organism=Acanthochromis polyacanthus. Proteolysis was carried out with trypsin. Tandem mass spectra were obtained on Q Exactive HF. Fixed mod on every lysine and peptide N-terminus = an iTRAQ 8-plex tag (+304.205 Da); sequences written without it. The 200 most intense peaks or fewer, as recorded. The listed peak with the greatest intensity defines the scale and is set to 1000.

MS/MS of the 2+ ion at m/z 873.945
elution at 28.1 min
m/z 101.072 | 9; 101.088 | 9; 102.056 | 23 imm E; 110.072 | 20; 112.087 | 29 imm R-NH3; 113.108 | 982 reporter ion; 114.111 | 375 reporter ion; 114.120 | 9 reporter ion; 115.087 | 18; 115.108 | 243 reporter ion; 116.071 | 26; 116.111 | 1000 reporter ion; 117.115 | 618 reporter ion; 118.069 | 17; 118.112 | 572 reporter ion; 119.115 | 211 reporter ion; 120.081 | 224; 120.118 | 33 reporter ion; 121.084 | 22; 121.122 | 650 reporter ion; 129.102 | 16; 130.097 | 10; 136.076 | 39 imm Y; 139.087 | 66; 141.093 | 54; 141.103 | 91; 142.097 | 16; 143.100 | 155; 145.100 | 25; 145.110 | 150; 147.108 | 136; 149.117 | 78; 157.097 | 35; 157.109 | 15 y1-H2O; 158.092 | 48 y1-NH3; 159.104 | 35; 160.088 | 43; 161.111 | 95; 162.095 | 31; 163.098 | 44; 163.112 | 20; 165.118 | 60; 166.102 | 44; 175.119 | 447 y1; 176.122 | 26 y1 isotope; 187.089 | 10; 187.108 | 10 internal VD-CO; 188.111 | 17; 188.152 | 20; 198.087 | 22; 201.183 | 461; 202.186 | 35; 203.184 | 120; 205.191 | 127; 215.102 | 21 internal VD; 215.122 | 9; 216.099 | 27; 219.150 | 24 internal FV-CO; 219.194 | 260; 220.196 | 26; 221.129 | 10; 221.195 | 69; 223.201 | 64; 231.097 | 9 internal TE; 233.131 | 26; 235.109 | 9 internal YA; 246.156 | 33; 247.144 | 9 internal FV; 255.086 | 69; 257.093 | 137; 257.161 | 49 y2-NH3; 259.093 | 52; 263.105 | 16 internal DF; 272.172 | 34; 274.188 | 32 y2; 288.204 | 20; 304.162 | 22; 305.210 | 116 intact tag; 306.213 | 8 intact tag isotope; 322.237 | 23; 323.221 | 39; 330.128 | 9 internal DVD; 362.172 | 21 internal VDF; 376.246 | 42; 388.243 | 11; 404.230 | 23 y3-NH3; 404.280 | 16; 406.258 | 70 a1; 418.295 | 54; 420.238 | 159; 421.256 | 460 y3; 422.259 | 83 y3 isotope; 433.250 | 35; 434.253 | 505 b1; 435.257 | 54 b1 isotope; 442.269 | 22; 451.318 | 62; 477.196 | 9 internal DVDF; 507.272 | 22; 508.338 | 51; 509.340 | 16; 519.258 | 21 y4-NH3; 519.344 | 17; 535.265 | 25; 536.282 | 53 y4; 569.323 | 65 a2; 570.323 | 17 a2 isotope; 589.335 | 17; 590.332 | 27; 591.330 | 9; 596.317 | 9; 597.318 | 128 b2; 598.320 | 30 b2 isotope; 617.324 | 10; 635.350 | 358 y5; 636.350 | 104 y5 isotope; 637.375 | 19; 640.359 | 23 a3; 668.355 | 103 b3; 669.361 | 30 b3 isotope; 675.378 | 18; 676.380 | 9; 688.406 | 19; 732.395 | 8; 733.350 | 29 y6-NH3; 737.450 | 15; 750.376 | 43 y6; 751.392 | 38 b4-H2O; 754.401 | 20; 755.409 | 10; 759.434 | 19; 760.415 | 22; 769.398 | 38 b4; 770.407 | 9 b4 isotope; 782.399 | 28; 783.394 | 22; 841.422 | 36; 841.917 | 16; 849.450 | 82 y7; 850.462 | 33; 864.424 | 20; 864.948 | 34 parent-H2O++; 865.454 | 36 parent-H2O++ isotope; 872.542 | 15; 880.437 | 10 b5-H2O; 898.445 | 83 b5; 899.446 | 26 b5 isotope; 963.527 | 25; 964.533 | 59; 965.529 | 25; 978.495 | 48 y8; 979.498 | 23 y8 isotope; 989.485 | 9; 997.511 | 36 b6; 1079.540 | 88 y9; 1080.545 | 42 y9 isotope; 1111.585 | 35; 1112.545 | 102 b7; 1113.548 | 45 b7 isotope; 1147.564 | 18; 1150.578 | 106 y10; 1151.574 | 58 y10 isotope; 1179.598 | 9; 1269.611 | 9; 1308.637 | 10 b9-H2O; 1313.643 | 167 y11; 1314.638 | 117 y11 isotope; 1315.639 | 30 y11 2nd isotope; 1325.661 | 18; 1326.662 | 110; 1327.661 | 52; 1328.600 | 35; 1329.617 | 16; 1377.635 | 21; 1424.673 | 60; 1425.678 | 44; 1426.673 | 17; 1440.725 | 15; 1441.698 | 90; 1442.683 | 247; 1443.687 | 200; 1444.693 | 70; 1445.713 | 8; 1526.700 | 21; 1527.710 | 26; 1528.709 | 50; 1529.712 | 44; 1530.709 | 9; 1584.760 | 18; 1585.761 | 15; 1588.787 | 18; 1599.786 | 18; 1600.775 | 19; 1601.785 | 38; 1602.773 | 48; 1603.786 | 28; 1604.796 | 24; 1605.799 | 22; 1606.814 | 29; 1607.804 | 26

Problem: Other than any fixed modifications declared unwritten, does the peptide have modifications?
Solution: No reportable modification.

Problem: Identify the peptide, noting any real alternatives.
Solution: EYATEVDVDFVR (99%)

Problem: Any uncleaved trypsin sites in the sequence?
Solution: Zero missed sites.

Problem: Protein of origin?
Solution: AP complex subunit beta (A0A3Q1ELU8), residues 360 to 371; the same sequence is also encoded elsewhere (other genes: 4).

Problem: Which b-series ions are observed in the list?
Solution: b1, b2, b3, b4, b5, b6 and b7.

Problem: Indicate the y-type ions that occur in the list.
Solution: y1, y2, y3, y4, y5, y6, y7, y8, y9, y10 and y11.